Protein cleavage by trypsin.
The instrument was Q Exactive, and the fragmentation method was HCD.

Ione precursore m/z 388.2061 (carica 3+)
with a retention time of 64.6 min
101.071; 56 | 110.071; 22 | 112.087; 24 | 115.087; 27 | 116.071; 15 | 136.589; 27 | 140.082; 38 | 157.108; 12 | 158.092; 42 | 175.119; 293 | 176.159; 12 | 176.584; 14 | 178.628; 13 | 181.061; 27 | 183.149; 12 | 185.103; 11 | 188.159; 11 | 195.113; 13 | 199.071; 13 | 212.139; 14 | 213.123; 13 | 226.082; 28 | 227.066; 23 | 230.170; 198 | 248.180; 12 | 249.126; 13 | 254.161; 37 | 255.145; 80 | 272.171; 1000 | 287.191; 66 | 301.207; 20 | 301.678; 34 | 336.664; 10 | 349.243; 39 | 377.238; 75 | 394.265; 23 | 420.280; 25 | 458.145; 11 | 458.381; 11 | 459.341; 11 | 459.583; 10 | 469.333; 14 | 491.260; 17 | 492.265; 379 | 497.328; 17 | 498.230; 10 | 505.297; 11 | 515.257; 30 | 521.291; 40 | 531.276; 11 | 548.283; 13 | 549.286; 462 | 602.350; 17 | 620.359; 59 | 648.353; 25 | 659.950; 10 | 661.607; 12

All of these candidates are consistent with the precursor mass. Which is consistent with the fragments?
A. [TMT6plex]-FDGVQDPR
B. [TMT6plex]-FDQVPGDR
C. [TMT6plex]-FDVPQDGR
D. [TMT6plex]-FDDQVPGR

Best fit: A

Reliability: almost certain
Assignments: 175.119 (y1 +R); 272.171 (y2 +P); 136.589 (y2^2+); 515.257 (y4 +QD); 377.238 (b1 +[TMT6plex]-F); 492.265 (b2 +D); 549.286 (b3 +G); 648.353 (b4 +V); 157.108 (y1-18); 158.092 (y1-17); 254.161 (y2-18); 255.145 (y2-17); 498.230 (y4-17); 249.126 (y4-18^2+); 531.276 (b3-18); 349.243 (a1); 521.291 (a3); 620.359 (a4); 101.071 (Imm-Q); 112.087 (Imm-R-17); 230.170 (whole tag)